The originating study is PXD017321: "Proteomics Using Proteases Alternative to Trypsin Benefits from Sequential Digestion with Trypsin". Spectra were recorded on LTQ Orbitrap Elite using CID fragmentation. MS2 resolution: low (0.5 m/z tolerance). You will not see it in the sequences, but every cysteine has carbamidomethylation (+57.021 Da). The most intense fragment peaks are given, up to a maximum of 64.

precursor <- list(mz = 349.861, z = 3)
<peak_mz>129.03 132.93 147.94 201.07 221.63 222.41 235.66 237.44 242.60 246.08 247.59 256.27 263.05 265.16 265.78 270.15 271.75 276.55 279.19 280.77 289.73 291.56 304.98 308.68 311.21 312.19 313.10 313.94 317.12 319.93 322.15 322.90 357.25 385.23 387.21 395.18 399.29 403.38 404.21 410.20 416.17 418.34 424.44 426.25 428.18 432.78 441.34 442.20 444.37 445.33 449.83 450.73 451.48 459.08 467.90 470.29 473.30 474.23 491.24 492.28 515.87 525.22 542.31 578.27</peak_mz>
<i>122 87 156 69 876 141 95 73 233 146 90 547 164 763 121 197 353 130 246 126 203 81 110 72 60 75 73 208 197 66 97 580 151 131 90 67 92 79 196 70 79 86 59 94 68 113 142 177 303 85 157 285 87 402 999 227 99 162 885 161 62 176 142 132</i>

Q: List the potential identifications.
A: IKDISSKQE [0.99]

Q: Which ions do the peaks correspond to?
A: 467.90 y8^2; 491.24 y4; 322.90 b6^2; 450.73 b8^2; 279.19 b5^2; 470.29 b4; 289.73 y5^2; 404.21 y3; 492.28 y4 iso1; 357.25 b3; 246.08 y4^2; 578.27 y5; 235.66 b4^2; 387.21 y3-17 or b7^2

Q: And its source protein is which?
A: La protein homolog (sla1, P87058), residues 10 to 18.

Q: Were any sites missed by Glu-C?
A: It has none.

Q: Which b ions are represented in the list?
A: b3, b4, b5, b6 and b8.

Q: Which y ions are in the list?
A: y3, y4, y5 and y8.